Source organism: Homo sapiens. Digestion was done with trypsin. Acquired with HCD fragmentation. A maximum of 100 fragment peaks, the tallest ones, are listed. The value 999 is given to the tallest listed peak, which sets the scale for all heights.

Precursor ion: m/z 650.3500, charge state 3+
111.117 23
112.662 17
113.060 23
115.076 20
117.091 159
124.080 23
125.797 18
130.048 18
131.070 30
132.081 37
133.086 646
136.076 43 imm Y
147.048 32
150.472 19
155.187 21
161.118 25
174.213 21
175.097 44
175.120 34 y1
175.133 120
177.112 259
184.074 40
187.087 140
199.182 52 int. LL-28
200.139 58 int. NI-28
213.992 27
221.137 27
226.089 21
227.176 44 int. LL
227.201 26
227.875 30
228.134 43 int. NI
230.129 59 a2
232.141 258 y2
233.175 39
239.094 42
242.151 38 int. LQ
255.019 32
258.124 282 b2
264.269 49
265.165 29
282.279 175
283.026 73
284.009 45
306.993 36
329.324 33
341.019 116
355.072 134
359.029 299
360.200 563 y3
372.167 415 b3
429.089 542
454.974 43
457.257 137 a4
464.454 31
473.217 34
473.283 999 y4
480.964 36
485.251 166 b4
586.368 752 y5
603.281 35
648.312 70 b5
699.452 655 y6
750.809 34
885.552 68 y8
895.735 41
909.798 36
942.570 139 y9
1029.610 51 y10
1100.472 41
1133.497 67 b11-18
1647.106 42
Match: AWNIYGSQSGSVLLLQGR
Est. probability: 99%
Error: +5.9 ppm
Bond coverage: 13 of 17
Taxon: Homo sapiens
Measured neutral mass: 1948.028 Da
Order not shown by the fragments: A1-W2, G6-Q8, S11-V12